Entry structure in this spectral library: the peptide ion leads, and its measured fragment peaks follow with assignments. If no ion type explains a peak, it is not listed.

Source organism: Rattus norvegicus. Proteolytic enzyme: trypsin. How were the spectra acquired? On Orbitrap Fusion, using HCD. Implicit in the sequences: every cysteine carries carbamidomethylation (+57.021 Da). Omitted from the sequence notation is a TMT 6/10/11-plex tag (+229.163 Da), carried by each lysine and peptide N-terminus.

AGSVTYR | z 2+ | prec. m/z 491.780
[136.076 70] imm Y
[158.092 37] y1-NH3
[175.119 100] y1
[230.170 68] whole tag
[237.123 33] int TY-CO
[265.118 12] int TY
[273.212 13] a1
[301.207 19] b1
[321.156 33] y2-NH3
[330.234 4] a2
[338.182 19] y2
[345.176 7] int GSVT
[358.229 12] b2
[417.266 20] a3
[422.203 19] y3-NH3
[427.250 9] b3-H2O
[439.230 11] y3
[445.261 84] b3
[482.775 13] precursor-H2O 2+
[516.335 47] a4
[526.319 7] b4-H2O
[538.297 6] y4
[544.329 99] b4
[617.382 16] a5
[625.331 5] y5
[627.367 30] b5-H2O
[645.377 76] b5
[682.352 29] y6
[780.443 12] a6
[808.447 4] b6
Assignment confidence: 99%